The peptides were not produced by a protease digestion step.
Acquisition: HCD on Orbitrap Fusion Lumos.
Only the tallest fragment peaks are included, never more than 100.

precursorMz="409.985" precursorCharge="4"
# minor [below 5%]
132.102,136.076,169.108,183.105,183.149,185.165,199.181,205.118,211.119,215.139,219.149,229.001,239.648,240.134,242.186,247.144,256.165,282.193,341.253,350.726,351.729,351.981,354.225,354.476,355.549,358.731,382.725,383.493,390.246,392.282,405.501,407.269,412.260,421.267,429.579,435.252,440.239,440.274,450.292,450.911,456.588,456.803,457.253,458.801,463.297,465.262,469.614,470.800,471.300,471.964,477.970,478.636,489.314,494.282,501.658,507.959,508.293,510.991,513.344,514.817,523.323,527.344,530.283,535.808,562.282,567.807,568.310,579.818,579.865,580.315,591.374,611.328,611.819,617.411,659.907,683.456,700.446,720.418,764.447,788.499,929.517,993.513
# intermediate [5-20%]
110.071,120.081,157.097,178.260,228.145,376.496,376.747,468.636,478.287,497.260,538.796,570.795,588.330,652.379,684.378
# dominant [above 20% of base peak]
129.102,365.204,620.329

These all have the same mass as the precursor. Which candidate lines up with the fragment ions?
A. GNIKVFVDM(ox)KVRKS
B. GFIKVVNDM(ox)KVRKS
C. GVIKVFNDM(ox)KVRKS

Option C. Series b and y, matched ions: 6 for A, 9 for B and 14 for C.

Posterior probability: 0.99
Peaks accounted for:
* 390.246 = y3
* 489.314 = y4
* 617.411 = y5
* 764.447 = y6
* 382.725 = y6^2+
* 440.239 = y7^2+
* 993.513 = y8
* 497.260 = y8^2+
* 570.795 = y9^2+
* 620.329 = y10^2+
* 684.378 = y11^2+
* 456.588 = y11^3+
* 494.282 = y12^3+
* 157.097 = b2
* 471.300 = y4-H2O
* 700.446 = y6-CH4SO
* 350.726 = y6-CH4SO^2+
* 929.517 = y8-CH4SO
* 465.262 = y8-CH4SO^2+
* 538.796 = y9-CH4SO^2+
* 562.282 = y9-NH3^2+
* 588.330 = y10-CH4SO^2+
* 611.328 = y10-H2O^2+
* 611.819 = y10-NH3^2+
* 652.379 = y11-CH4SO^2+
* 129.102 = a2
* 242.186 = a3
* 219.149 = int(VF-CO)
* 247.144 = int(VF)
* 341.253 = int(VIK)
* 120.081 = imm(F)
Probably mixed in: ARHLIEKSVRKIVS (4+, m/z 409.76): y2 205.118, b2 228.145, b3 365.204, b4 478.287, b5 591.374, b6 720.418, y7 788.499